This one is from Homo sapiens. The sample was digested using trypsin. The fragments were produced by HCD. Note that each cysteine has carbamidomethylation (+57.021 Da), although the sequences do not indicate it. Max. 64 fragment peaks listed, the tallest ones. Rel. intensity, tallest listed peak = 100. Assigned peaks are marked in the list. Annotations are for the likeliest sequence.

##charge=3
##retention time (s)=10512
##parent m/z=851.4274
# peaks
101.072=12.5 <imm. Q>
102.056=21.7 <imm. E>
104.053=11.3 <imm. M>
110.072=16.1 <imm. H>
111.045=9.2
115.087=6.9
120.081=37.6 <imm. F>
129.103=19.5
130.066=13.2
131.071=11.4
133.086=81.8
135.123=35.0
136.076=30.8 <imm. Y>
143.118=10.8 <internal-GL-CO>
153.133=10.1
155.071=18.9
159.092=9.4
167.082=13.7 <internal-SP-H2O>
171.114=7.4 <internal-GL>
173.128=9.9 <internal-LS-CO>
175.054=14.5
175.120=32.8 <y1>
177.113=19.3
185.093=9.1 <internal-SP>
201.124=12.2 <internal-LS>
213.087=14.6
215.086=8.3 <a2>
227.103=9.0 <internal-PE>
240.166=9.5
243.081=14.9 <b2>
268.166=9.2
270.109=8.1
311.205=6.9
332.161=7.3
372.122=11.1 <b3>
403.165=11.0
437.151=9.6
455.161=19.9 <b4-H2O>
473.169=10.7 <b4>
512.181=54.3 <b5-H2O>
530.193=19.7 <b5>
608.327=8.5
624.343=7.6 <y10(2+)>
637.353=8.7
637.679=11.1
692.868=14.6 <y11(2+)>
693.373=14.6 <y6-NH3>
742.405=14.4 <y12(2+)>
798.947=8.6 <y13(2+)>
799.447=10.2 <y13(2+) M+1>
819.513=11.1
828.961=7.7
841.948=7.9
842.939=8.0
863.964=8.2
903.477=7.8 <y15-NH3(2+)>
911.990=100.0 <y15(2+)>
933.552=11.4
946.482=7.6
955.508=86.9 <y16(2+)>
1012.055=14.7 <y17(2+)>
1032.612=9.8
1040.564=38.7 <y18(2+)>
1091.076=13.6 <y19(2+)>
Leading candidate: [Gln->pyro-Glu]-QMETGLSPEIVHFNLYPQPGRR (secure, 99%)
Elemental formula: C114H174N32O33S
Precursor mass error: -1.5 ppm
Share of listed intensity explained: 62%
Bond coverage: 11 of 21
From protein: Endoplasmic reticulum mannosyl-oligosaccharide 1,2-alpha-mannosidase (MAN1B1, Q9UKM7)
Residues: 562-583
Organism: Homo sapiens
Neutral mass: 2551.260 Da